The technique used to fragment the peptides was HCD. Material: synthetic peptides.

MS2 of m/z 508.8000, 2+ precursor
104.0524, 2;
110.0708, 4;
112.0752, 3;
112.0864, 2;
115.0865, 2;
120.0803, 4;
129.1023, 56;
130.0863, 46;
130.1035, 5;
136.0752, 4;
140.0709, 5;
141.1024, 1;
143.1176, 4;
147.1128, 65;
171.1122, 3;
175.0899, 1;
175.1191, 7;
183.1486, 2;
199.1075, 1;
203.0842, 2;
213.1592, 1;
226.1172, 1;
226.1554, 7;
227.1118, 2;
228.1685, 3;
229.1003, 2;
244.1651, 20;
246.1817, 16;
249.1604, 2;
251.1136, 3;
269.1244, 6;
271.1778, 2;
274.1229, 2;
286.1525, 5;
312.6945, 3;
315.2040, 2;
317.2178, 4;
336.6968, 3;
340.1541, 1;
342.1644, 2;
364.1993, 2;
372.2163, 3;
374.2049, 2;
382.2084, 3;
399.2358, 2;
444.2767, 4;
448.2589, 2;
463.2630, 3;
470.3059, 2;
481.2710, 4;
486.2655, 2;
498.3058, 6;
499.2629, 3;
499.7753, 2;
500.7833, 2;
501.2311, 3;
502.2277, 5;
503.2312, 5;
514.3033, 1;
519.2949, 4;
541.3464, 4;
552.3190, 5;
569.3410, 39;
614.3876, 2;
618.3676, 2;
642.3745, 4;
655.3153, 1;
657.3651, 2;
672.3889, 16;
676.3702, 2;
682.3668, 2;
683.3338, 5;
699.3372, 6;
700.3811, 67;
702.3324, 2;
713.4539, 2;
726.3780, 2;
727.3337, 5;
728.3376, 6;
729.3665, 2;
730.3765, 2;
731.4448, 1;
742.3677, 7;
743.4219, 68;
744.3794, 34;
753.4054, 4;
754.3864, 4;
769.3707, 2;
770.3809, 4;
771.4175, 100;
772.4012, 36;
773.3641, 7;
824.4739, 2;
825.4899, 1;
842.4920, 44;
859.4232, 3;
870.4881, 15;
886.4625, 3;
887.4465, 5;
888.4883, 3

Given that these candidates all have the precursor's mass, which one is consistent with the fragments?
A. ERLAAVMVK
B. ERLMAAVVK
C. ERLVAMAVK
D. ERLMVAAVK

Answer: C

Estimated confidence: 0.99
Interpreted peaks:
b7 771.42
a7 743.42
b6 700.38
y1 147.11
y1-H2O 129.10
y1-NH3 130.09
a8 842.49
b5 569.34
a6 672.39
y2 246.18
b8 870.49
b2-NH3 269.12
b4 498.31
b2 286.15
b5-NH3 552.32
a5 541.35
b7-NH3 754.39
int(VA-CO) 143.12
b4-NH3 481.27
b7-H2O 753.41
y8(2+) 444.28
y3 317.22
y5 519.29
b3-NH3 382.21
y2-H2O 228.17
int(VA) 171.11
int(AMA) 274.12
b6-H2O 682.37
immonium M 104.05
a4 470.31
b3 399.24
immonium R-NH3 112.09
int(AM) 203.08
y4 448.26
y6 618.37
y7 731.44
int(LV) 213.16
int(AM-CO) 175.09